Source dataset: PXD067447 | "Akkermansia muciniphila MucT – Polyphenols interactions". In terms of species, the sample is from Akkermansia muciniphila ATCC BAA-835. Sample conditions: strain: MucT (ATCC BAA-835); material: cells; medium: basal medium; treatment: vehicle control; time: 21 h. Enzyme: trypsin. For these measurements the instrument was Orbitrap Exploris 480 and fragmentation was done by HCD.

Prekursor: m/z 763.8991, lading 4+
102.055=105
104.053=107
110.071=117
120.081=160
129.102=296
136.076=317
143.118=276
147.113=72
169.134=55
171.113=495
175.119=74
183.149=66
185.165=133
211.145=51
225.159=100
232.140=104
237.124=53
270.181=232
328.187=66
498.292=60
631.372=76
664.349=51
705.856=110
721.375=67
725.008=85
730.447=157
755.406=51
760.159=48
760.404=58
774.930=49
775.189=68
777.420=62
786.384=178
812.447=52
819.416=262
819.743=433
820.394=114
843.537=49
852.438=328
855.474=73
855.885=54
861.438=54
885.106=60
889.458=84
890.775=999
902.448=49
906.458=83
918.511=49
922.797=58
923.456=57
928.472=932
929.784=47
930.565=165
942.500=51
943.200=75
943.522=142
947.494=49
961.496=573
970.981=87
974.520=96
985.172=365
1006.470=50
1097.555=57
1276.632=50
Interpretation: VAVIDVVALSRQMMEHMPRLSAWAEGR
Conf.: 0.90
Elemental formula: C132H218N40O37S3 | Theoretical neutral mass: 3051.5569 Da | Error: +3.4 ppm | Intensity explained: 59% | Bond coverage: 12 of 26 | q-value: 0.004 | Protein match: Type I phosphodiesterase/nucleotide pyrophosphatase (Amuc_0396, B2UNC3) | Protein positions: 20-46
Peaks accounted for: 102.055 = imm. E; 104.053 = imm. M; 110.071 = imm. H; 143.118 = a2; 171.113 = b2; 175.119 = y1; 232.140 = y2; 270.181 = b3; 328.187 = internal VID; 498.292 = b5; 705.856 = y12++; 721.375 = y25++++; 725.008 = y18+++; 786.384 = y20+++; 819.416 = y21+++; 852.438 = y22+++; 889.458 = y8; 890.775 = y23+++; 928.472 = y24+++; 961.496 = y25+++; 985.172 = y26+++
Probable co-eluting peptide: DVEKLFELMNGKDYEEALSLVENLKK, charge 4, m/z 764.40; its peaks: 147.113 = y1; 730.447 = y6; 861.438 = b7; 930.565 = y8; 974.520 = b8; 1276.632 = b11